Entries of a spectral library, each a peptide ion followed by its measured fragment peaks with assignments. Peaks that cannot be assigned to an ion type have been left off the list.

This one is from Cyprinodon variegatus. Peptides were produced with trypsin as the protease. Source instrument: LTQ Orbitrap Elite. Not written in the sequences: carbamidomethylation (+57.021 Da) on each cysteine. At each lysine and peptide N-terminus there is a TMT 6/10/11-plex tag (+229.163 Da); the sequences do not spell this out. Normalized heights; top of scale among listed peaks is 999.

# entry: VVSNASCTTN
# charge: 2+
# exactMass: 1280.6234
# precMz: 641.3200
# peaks
(133.043, 221) = imm C(cam)
(159.076, 42) = AS internal
(185.092, 145) = TT-H2O internal
(203.103, 79) = TT internal
(217.082, 85) = y2-NH3
(230.170, 420) = cleaved tag
(234.091, 65) = CT-CO internal
(234.108, 172) = y2
(262.086, 58) = CT internal
(273.119, 81) = SNA internal
(301.244, 210) = a1
(329.239, 422) = b1
(400.311, 54) = a2
(428.307, 420) = b2
(497.328, 121) = b3-H2O
(515.339, 361) = b3
(601.387, 145) = a4
(611.372, 125) = b4-H2O
(629.381, 999) = b4
(672.423, 190) = a5
(700.419, 637) = b5
(759.458, 137) = a6
(769.440, 236) = b6-H2O
(787.451, 380) = b6
(919.491, 171) = a7
(947.481, 62) = b7
Posterior probability: 0.99

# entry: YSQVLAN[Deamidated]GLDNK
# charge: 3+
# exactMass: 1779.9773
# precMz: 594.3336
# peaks
(187.071, 16) = AN[Deamidated] internal
(216.098, 16) = SQ internal
(230.170, 371) = cleaved tag
(244.093, 16) = AN[Deamidated]G internal
(365.238, 41) = a1
(376.276, 179) = y1
(393.234, 142) = b1
(452.269, 21) = a2
(462.255, 46) = b2-H2O
(473.292, 32) = y2-NH3
(480.265, 217) = b2
(490.318, 283) = y2
(580.329, 251) = a3
(587.334, 17) = y9^2
(588.317, 41) = y3-NH3
(590.313, 68) = b3-H2O
(605.345, 331) = y3
(608.324, 999) = b3
(679.398, 223) = a4
(707.392, 598) = b4
(718.429, 58) = y4
(775.451, 119) = y5
(820.476, 147) = b5
(873.454, 16) = y6-NH3
(890.478, 86) = y6
(891.512, 51) = b6
(943.498, 20) = y7-H2O
(961.514, 85) = y7
(1063.555, 19) = b8
Posterior probability: 0.99